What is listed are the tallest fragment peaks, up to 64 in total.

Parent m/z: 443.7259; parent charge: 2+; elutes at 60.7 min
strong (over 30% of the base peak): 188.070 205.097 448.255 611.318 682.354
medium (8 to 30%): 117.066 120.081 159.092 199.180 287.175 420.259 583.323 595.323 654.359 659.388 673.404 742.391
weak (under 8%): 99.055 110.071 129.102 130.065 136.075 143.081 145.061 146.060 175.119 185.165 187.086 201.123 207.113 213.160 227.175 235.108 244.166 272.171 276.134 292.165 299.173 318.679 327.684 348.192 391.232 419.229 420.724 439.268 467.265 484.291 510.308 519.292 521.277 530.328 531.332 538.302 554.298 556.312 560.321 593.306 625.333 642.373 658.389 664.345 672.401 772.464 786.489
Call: GFAYGFPK (0.99)
Modified residues: none | Formula: C45H59N9O10 | Error: -1.4 ppm | Explained intensity: 31% | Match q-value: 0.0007 | Protein's organism: Homo sapiens | Measured neutral mass: 885.437 Da | Order taken from the database: G1-F2, P7-K8
Ions assigned: y_6 682.354 | b_2 205.097 | y_4 448.255 | y_5 611.318 | immonium F 120.081 | immonium Y 136.075 | b_3 276.134 | b_2-H2O 187.086 | y_3 391.232 | y_1-H2O 129.102 | y_2 244.166

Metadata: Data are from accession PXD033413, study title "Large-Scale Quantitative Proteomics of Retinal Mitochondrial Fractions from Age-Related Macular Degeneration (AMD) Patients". The sample comes from Homo sapiens. Experimental condition: material: retinal pigment epithelium, organelle-enriched fraction; clinical group: no AMD (Minnesota Grading System stage 1). Protein cleavage by trypsin. The mass spectrometer was Orbitrap Fusion Lumos.